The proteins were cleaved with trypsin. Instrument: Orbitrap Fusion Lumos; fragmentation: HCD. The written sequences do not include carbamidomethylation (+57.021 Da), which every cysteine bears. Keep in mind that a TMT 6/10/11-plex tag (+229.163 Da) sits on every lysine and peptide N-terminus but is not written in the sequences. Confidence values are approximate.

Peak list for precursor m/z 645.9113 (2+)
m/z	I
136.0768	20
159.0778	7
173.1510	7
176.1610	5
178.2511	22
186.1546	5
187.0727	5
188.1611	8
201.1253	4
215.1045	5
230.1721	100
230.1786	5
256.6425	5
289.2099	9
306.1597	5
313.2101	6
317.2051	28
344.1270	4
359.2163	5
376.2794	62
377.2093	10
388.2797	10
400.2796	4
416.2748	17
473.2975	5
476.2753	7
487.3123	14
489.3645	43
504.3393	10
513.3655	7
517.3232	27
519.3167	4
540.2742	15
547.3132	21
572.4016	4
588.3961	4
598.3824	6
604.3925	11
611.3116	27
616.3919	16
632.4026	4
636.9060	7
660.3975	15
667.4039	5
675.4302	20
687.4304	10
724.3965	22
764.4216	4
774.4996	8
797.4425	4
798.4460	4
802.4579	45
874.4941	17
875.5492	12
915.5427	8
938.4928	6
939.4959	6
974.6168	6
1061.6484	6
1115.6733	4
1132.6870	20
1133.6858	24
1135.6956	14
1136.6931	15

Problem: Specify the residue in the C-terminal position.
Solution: It is lysine (K).

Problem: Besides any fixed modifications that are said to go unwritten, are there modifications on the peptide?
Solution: No.

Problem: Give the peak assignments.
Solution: 376.2794 is y1+ +K, 489.3645 is y2+ +L, 604.3925 is y3+ +D, 675.4302 is y4+ +A, 774.4996 is y5+ +V, 875.5492 is y6+ +T, 974.6168 is y7+ +V, 317.2051 is b1+ +S, 416.2748 is b2+ +V, 517.3232 is b3+ +T, 616.3919 is b4+ +V, 687.4304 is b5+ +A, 802.4579 is b6+ +D, 915.5427 is b7+ +L, 598.3824 is b4-H2O+, 289.2099 is a1+, 388.2797 is a2+, 588.3961 is a4+, 636.9060 is p-H2O++, 230.1721 is whole tag

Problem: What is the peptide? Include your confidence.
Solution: SVTVADLK
How sure: very strong, 99%

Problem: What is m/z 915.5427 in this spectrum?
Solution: Identity of m/z 915.5427: b7+ - the first 7 residues (SVTVADL), charge 1+.

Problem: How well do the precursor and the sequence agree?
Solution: Calc. m/z 645.9053, error +9.3 ppm.

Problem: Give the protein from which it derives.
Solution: Metal dependent phosphohydrolase (Dhaf_3619, B8FQU9), residues 3 to 10.

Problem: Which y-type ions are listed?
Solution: y1, y2, y3, y4, y5, y6 and y7.